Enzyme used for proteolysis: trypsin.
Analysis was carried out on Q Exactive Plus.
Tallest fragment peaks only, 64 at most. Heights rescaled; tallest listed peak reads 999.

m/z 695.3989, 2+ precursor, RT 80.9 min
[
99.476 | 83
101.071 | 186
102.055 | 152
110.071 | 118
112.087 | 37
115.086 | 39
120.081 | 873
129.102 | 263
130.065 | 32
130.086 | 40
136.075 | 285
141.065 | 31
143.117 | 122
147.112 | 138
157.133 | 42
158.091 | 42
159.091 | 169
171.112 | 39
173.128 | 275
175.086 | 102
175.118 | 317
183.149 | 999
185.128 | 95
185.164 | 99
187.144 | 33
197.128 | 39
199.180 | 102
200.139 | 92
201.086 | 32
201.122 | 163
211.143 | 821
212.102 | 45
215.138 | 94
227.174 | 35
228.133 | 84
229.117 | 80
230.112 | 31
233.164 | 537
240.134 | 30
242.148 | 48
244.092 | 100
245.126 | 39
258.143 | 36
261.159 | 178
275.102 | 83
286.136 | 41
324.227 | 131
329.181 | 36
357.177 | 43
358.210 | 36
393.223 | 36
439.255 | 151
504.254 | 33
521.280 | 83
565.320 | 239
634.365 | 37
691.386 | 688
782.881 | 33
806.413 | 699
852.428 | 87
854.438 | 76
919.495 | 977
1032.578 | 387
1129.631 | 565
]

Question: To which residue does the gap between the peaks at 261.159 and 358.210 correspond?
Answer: With a residue mass of 97.053, proline (P) matches the gap of 97.051.

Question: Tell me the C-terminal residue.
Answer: Arginine, R.

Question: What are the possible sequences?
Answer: LFPLLDGLQFAR
Probability: 99%

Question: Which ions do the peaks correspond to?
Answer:
183.149	int. PL-28
919.495	y8
120.081	Imm-F
211.143	int. PL
806.413	y7
691.386	y6
1129.631	y10
233.164	a2
1032.578	y9
175.118	y1
565.320	y10(2+)
101.071	Imm-Q
261.159	b2
201.122	int. LD-28
439.255	int. PLLD
324.227	int. PLL
143.117	int. GL-28
199.180	int. LL-28
521.280	y4
229.117	int. LD
242.148	int. LQ
158.091	y1-17
286.136	int. LDG
171.112	int. GL
245.126	int. FP
634.365	y5
112.087	Imm-R-17
358.210	b3
393.223	y3
227.174	int. LL
504.254	y4-17